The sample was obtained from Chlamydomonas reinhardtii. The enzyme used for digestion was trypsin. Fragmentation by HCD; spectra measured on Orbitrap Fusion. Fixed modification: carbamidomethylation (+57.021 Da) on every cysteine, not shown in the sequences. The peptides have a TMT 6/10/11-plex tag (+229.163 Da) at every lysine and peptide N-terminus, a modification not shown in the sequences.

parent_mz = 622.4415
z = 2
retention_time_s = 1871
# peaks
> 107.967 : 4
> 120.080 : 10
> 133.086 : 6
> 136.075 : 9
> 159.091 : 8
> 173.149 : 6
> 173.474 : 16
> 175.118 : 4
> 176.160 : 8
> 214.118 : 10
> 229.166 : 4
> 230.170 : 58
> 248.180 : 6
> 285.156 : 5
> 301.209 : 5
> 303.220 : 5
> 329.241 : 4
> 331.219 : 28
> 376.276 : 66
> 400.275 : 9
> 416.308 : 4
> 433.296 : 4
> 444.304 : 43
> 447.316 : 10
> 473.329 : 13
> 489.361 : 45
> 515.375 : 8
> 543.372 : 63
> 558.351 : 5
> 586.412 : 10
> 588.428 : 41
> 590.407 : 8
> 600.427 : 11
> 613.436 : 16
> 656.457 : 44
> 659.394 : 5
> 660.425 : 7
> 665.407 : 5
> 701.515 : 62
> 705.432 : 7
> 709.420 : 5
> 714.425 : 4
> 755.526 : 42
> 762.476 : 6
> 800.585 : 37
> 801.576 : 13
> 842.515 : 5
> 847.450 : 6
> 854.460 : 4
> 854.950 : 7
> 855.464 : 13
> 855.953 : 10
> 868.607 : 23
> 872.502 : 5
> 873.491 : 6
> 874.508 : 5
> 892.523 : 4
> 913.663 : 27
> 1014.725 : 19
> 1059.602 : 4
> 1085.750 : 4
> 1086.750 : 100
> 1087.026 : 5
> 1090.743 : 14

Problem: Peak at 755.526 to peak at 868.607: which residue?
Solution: The separation is 113.081, consistent with leucine or isoleucine (L/I) at residue mass 113.084.

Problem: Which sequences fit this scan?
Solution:
1. TLVIVLK (confidence 0.99)

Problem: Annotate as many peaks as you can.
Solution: 230.170 (cleaved tag), 331.219 (b1), 376.276 (y1), 416.308 (a2), 444.304 (b2), 489.361 (y2), 515.375 (a3), 543.372 (b3), 588.428 (y3), 613.436 (prec-H2O 2+), 656.457 (b4), 701.515 (y4), 755.526 (b5), 800.585 (y5), 868.607 (b6), 913.663 (y6)